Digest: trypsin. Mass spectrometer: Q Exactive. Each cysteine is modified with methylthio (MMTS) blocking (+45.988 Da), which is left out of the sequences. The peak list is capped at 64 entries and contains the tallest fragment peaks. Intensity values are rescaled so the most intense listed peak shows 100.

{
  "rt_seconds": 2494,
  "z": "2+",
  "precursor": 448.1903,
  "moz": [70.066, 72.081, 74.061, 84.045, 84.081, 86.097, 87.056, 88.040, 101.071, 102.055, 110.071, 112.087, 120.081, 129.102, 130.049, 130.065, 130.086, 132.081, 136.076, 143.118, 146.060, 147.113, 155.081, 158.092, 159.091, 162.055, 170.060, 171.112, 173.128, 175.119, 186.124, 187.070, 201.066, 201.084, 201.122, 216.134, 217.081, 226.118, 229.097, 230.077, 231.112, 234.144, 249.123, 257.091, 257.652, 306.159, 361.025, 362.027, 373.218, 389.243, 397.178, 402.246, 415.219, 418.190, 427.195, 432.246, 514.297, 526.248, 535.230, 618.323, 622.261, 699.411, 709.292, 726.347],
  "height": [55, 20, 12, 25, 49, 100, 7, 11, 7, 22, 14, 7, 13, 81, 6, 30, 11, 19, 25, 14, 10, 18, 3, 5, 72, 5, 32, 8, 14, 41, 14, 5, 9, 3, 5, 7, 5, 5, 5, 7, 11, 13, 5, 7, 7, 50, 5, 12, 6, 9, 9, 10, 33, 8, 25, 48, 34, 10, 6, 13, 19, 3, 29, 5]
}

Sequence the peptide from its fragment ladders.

The precursor is at m/z 448.1903, its charge is 2+, and its neutral mass is 894.366 Da.

Reading from the C-terminal end, the y series starts at water plus a proton (19.018):
y1 175.119: +156.101 = R
y2 306.159: +131.040 = M
y4 535.230: +229.071 = tentatively D + N, order unknown
y5 622.261: +87.031 = S
y6 709.292: +87.031 = S
The last y ion falls 186.08 short of MH+, which corresponds to W

These steps get as far as WSS<gap 229.071>MR, leaving the gaps open.

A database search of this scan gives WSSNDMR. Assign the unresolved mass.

- ND: calculated 229.070, observed 229.071
Whole peptide: calculated 894.365 Da, measured 894.366.

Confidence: very high
Marked peaks: 175.119 is y1; 306.159 is y2; 535.230 is y4; 622.261 is y5; 709.292 is y6; 158.092 is y1-NH3; 87.056 is immonium N; 88.040 is immonium D; 112.087 is immonium R-NH3; 159.091 is immonium W